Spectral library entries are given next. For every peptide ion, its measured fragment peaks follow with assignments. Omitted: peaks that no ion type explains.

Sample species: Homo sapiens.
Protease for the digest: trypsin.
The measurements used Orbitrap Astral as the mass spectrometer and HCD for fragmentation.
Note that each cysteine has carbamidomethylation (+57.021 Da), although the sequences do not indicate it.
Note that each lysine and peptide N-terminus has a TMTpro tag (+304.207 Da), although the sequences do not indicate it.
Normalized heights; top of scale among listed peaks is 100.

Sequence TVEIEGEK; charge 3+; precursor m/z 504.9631
281.681 6 y2-H2O++
305.215 7 tag ion
406.260 18 b1
451.319 56 y1
562.355 6 y2-H2O
580.364 17 y2
634.372 100 b3
637.386 38 y3
747.454 15 b4
Confidence in the match: secure, 99%